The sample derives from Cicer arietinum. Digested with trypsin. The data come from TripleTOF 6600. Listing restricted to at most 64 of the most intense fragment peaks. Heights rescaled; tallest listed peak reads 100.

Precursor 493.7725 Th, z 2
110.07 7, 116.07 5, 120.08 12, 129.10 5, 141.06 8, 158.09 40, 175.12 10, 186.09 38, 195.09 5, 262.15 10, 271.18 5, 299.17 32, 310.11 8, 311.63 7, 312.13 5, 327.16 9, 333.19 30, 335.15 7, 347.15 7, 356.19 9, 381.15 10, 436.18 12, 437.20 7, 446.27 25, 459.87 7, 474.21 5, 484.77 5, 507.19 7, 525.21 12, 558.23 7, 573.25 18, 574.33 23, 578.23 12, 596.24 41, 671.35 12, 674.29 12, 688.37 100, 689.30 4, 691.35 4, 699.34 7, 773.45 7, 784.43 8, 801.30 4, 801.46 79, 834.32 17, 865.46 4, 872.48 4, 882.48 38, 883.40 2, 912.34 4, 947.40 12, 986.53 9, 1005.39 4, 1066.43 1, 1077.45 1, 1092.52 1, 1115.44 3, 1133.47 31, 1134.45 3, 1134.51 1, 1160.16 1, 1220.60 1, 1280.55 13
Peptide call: NALNQIASR
Certainty: 0.99
Competing matches: none
Monoisotopic mass: 985.5305 Da
Precursor error: -0.0 ppm
Cleavages seen: 8 of 8
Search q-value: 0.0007
Organism: Cicer arietinum
Order not fixed by the main ion series: none
Annotated peaks:
158.09	a2
175.12	y1
186.09	b2
262.15	y2
271.18	a3
299.17	b3
333.19	y3
356.19	LNQ internal
446.27	y4
484.77	precursor-H2O^2
574.33	y5
671.35	y6-NH3
688.37	y6
784.43	y7-NH3
801.46	y7
872.48	y8